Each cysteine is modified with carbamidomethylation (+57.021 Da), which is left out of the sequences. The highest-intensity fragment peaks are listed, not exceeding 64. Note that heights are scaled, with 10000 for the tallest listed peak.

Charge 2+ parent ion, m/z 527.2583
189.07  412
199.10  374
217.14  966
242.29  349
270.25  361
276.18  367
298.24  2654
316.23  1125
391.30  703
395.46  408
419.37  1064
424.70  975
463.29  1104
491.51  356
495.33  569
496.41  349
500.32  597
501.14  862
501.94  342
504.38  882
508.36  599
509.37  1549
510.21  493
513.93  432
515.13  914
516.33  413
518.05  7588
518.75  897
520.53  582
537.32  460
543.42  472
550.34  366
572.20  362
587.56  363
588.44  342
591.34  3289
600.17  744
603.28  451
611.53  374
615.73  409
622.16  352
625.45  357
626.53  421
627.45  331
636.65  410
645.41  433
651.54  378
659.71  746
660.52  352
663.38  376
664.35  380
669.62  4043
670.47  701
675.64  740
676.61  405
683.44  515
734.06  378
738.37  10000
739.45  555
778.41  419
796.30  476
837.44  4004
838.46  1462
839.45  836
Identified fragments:
* 276.18 = y2
* 391.30 = y3
* 504.38 = y4
* 591.34 = y5
* 738.37 = y6
* 837.44 = y7
* 419.37 = y7^2
* 217.14 = b2
* 316.23 = b3
* 463.29 = b4
* 550.34 = b5
* 663.38 = b6
* 778.41 = b7
* 199.10 = b2-H2O
* 298.24 = b3-H2O
* 645.41 = b6-H2O
* 189.07 = a2
* 518.05 = prec-H2O^2
* 739.45 = y6 M+1
* 838.46 = y7 M+1
Best hit: DTVFSLDEK
Certainty: 0.99
Modifications: none
Theoretical neutral mass: 1052.5026 Da
Measured neutral mass: 1052.502 Da

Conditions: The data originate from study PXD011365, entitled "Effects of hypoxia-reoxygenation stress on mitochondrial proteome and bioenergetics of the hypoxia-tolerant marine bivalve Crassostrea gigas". Species sampled: Magallana gigas. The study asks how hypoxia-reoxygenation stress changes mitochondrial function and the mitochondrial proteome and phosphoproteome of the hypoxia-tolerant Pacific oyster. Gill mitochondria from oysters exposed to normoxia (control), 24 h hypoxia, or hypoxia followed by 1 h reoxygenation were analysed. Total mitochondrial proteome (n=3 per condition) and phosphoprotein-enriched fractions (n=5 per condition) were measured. Digest: trypsin. The fragment scans are low resolution (about ±0.5 m/z).